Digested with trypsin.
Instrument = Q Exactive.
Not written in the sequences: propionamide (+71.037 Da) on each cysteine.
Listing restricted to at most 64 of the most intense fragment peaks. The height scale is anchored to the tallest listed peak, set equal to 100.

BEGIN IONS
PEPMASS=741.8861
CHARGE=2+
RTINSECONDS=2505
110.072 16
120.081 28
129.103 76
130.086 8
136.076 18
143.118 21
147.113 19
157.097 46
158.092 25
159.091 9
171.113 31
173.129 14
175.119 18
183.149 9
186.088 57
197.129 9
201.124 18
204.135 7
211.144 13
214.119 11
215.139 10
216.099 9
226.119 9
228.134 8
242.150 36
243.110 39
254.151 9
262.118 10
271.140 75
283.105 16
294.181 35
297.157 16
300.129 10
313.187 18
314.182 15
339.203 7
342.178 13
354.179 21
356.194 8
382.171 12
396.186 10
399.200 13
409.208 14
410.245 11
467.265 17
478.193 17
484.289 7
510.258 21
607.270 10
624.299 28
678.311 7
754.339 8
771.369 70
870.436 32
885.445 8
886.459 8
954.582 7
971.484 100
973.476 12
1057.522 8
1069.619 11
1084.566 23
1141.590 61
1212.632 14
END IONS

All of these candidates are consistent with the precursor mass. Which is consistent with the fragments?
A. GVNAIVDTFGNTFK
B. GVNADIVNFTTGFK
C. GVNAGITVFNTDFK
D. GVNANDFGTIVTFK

C, namely GVNAGITVFNTDFK.

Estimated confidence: 0.99
Ions assigned: 971.484 [y8] | 129.103 [a2] | 271.140 [b3] | 771.369 [y6] | 1141.590 [y10] | 186.088 [int NA] | 157.097 [b2] | 243.110 [int NAG] | 242.150 [int AGI] | 294.181 [y2] | 870.436 [y7] | 171.113 [int GI] | 624.299 [y5] | 120.081 [F immonium] | 158.092 [int NA-CO] | 1084.566 [y9] | 510.258 [y4] | 143.118 [int GI-CO] | 147.113 [y1] | 201.124 [int TV] | 478.193 [int FNTD] | 314.182 [a4] | 1212.632 [y11] | 409.208 [y3] | 173.129 [int TV-CO] | 342.178 [b4] | 399.200 [b5] | 382.171 [b5-NH3] | 214.119 [int VN] | 262.118 [int FN] | 607.270 [y5-NH3] | 215.139 [int IT] | 197.129 [int IT-H2O] | 216.099 [int NT] | 754.339 [y6-NH3] | 130.086 [y1-NH3] | 356.194 [int NAGI]